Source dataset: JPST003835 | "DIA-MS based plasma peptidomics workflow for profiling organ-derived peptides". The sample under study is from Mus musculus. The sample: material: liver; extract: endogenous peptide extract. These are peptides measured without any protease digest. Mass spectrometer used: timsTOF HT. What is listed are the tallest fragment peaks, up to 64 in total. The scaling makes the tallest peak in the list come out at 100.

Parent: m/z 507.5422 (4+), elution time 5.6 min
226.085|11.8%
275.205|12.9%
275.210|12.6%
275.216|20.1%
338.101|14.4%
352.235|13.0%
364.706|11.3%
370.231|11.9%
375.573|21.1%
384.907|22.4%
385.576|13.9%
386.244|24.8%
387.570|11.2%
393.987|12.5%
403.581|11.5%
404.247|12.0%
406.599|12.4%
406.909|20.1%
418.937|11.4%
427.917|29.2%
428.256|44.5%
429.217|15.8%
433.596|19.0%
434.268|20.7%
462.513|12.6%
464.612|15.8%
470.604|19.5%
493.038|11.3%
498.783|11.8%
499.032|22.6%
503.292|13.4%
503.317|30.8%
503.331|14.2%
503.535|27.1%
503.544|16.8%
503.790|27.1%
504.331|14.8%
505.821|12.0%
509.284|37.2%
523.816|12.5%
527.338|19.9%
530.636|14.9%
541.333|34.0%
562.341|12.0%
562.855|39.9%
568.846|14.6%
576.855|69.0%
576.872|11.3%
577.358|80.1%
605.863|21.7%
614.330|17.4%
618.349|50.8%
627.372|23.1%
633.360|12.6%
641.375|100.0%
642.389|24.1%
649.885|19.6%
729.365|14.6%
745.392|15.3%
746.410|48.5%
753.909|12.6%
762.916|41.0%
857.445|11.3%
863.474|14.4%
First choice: GIRAKRAKEAAEQDVEKK (0.90)
Molecular formula: C85H151N29O28
Calculated monoisotopic mass: 2026.1283 Da
Precursor error: +5.6 ppm
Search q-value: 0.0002
Source protein: Large ribosomal subunit protein eL13 (Rpl13, P47963)
Marked peaks:
y2 275.210
y3 404.247
y4 503.317
y5 618.349
y6 746.410
b9++ 505.821
b10++ 541.333
b11++ 576.855
b11+++ 384.907
b12++ 641.375
b12+++ 427.917
b13+++ 470.604
b14++ 762.916
y3-H2O 386.244
y6-NH3 729.365
y6-H2O++ 364.706
y7-H2O 857.445
y7-H2O++ 429.217
b14-H2O++ 753.909
prec-NH3++++ 503.292
b11++ M+1 577.358